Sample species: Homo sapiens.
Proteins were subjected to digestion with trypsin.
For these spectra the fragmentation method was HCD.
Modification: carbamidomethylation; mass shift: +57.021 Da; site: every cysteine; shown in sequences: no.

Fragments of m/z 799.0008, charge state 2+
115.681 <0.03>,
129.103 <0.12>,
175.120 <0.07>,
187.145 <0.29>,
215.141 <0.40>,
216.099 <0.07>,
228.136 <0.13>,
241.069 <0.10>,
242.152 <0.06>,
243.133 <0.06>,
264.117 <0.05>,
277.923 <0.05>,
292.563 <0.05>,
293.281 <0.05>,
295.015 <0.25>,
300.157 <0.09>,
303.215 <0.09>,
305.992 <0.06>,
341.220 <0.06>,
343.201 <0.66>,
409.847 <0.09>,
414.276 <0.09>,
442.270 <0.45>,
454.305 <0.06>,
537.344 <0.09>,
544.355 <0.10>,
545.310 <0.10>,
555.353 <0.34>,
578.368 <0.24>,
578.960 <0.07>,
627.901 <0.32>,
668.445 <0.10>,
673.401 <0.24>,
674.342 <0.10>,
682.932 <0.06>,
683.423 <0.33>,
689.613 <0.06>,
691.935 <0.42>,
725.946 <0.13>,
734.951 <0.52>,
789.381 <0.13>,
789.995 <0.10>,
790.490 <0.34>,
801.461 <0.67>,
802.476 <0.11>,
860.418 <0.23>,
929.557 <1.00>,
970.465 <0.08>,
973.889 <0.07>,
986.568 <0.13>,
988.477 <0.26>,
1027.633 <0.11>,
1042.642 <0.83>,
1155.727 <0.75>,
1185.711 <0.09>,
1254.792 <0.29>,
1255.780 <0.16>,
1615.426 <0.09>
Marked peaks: y1-H2O (129.103) | a2 (187.145) | b2 (215.141) | QV internal (228.136) | LQ internal (242.152) | EI internal (243.133) | y2 (303.215) | LQV internal (341.220) | b3 (343.201) | a4 (414.276) | b4 (442.270) | LQVL internal (454.305) | b5-H2O (537.344) | y4 (544.355) | b5 (555.353) | y9²⁺ (578.368) | y10²⁺ (627.901) | b6 (668.445) | y5 (673.401) | y11-H2O²⁺ (682.932) | y11-NH3²⁺ (683.423) | y11²⁺ (691.935) | b12²⁺ (725.946) | p-H2O²⁺ (789.995) | p-NH3²⁺ (790.490) | y6 (801.461) | y7 (929.557) | y8 (1042.642) | y9 (1155.727) | y10 (1254.792)
ID: TLQVLIKQEIQRK 99%
Mods: none
Share of listed intensity explained: 73%
Cleavages seen: 10 of 12
Organism: Homo sapiens
Precursor neutral mass: 1595.987 Da
Order not fixed by the main ion series: T1-L2, I10-Q11